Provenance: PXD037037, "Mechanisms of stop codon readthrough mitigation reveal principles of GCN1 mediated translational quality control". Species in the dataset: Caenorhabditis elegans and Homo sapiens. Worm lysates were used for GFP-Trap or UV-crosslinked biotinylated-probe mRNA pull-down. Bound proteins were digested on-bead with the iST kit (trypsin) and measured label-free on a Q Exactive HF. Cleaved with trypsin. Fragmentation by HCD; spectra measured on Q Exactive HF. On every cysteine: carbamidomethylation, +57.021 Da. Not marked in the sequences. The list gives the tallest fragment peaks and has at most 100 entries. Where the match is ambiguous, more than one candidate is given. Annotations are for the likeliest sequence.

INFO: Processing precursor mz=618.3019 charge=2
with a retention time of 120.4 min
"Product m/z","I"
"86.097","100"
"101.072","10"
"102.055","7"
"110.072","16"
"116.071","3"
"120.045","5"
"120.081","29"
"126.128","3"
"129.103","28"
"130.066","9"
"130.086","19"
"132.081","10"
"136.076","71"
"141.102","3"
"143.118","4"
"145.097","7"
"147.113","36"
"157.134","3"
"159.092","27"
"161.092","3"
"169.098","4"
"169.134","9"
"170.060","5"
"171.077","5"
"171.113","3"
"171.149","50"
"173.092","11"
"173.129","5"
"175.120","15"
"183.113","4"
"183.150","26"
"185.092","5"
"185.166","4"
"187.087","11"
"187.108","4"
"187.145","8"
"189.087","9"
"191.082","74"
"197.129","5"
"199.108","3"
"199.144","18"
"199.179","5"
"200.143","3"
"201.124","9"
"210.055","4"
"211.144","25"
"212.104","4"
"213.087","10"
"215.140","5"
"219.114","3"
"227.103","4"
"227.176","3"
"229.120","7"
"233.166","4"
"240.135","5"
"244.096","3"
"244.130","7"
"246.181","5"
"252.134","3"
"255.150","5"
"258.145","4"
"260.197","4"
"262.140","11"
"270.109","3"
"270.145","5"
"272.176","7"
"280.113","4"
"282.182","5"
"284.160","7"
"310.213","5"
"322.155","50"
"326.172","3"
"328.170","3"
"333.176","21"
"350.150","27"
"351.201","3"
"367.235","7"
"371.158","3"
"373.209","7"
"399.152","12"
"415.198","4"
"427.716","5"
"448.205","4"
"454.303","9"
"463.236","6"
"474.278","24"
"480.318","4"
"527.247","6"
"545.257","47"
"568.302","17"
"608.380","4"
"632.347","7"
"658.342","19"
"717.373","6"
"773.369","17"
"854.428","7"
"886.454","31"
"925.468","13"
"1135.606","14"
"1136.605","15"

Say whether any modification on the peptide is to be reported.
None.

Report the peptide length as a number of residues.
Length: 10 residues.

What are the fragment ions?
m/z 147.113: y1
m/z 333.176: y3
m/z 448.205: y4
m/z 545.257: y5
m/z 658.342: y6
m/z 773.369: y7
m/z 886.454: y8
m/z 350.150: b2
m/z 463.236: b3
m/z 129.103: y1-H2O
m/z 130.086: y1-NH3
m/z 258.145: y2-H2O
m/z 527.247: y5-H2O
m/z 322.155: a2
m/z 270.109: int(PDG)
m/z 326.172: int(DLP)
m/z 399.152: int(PDGE)
m/z 415.198: int(WLD)
m/z 86.097: imm. L/I
m/z 102.055: imm. E
m/z 136.076: imm. Y
m/z 159.092: imm. W

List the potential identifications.
YWLDLPDGEK
ID confidence: confident

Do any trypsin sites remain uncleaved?
Count: 0.

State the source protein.
HMG box domain-containing protein (swsn-3, Q9BL39, Caenorhabditis elegans), residues 63 to 72.